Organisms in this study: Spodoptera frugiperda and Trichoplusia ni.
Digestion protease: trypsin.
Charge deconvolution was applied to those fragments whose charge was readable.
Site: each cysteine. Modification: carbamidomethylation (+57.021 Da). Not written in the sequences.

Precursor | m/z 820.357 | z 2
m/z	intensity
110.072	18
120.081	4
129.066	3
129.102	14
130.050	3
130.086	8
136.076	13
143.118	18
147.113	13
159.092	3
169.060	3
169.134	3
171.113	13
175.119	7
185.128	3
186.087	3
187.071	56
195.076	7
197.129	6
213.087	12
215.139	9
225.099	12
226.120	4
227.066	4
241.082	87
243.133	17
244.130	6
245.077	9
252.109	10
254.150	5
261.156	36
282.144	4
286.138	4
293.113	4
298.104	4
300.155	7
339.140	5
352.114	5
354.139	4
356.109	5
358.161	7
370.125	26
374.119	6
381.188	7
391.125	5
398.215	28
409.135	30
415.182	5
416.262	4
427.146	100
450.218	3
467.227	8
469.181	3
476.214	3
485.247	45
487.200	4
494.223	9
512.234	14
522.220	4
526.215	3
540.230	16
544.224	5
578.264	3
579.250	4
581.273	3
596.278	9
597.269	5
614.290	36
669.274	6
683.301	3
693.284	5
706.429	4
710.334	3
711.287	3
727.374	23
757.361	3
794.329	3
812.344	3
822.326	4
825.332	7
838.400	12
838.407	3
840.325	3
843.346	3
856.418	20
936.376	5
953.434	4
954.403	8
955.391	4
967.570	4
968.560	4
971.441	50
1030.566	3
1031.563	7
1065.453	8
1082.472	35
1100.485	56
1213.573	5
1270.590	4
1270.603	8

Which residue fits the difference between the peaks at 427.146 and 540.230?
A gap of 113.084 fits leucine or isoleucine (L/I), residue mass 113.084.

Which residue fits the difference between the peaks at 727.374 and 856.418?
A difference of 129.044 is observed; it matches glutamate (E), residue mass 129.043.

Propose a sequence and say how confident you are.
(pyro)-QEEGLEDEIESHNK 99%

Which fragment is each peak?
imm(H) (110.072), y1-H2O (129.102), y1-NH3 (130.086), int. GL-CO (143.118), y1 (147.113), int. EG-H2O (169.060), int. GL (171.113), int. EG (187.071), a2 (213.087), int. LE-CO (215.139), int. SH (225.099), int. ED-H2O (227.066), b2 (241.082), int. LE (243.133), y2-NH3 (244.130), int. ED (245.077), int. HN (252.109), y2 (261.156), int. EGL-H2O (282.144), int. EGL (300.155), int. SHN (339.140), b3-H2O (352.114), int. ESH (354.139), int. EDE-H2O (356.109), int. LED (358.161), b3 (370.125), int. EDE (374.119), y3-NH3 (381.188), y3 (398.215), b4-H2O (409.135), int. GLED (415.182), b4 (427.146), int. IESH (467.227), y4 (485.247), a5 (512.234), b5-H2O (522.220), b5 (540.230), y5-H2O (596.278), y5-NH3 (597.269), y5 (614.290), b6 (669.274), y6 (727.374), y7-H2O (838.407), y7 (856.418), y8-H2O (953.434), y8 (971.441), y9-H2O (1082.472), y9 (1100.485), y10 (1213.573), y11 (1270.590)